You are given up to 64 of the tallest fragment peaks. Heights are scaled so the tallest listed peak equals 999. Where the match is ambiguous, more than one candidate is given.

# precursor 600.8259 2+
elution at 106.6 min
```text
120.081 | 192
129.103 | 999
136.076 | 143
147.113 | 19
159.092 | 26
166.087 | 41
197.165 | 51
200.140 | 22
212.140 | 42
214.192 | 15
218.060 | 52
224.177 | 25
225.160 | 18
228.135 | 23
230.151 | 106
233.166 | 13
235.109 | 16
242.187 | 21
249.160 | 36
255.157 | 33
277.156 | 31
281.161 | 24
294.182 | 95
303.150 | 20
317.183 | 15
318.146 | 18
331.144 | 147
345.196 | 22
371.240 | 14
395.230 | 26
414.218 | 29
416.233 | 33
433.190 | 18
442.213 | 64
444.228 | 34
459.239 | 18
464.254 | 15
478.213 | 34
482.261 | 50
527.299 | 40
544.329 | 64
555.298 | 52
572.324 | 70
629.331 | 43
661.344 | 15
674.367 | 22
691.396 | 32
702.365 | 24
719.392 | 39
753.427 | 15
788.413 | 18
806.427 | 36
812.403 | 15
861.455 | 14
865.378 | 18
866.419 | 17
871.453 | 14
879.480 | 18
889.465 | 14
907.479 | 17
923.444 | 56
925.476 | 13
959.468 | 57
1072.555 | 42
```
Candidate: KLCNIFSTKF
Probability: 99%
Modified residues: none | Chemical formula: C56H89N13O14S | Monoisotopic mass: 1199.6373 Da | Precursor mass error: -0.0 ppm | Explained intensity: 41% | Bond coverage: 9 of 9 | Measured neutral mass: 1199.637 Da | Residues whose order the peaks leave open: none
Peak annotations: 166.087 (y1) | 294.182 (y2) | 395.230 (y3) | 482.261 (y4) | 629.331 (y5) | 959.468 (y8) | 1072.555 (y9) | 242.187 (b2) | 345.196 (b3) | 459.239 (b4) | 572.324 (b5) | 719.392 (b6) | 806.427 (b7) | 907.479 (b8) | 277.156 (y2-17) | 464.254 (y4-18) | 224.177 (b2-18) | 225.160 (b2-17) | 442.213 (b4-17) | 555.298 (b5-17) | 702.365 (b6-17) | 788.413 (b7-18) | 889.465 (b8-18) | 214.192 (a2) | 544.329 (a5) | 691.396 (a6) | 879.480 (a8) | 317.183 (internal-STK) | 331.144 (internal-LCN) | 444.228 (internal-LCNI) | 478.213 (internal-CNIF) | 120.081 (immonium F)

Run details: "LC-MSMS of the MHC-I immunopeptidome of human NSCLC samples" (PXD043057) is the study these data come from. The analysed material came from Homo sapiens. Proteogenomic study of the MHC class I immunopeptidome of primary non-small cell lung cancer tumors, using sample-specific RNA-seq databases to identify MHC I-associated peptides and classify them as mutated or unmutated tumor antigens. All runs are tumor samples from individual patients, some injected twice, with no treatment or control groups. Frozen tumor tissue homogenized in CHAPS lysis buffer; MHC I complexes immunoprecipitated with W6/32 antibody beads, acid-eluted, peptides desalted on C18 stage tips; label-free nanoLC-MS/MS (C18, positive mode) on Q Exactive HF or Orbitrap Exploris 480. The sample: material: lung tumor tissue; clinical group: non-small cell lung carcinoma; extract: MHC class I immunoprecipitation (W6/32), eluted peptides. These peptides were analyzed without prior protease digestion.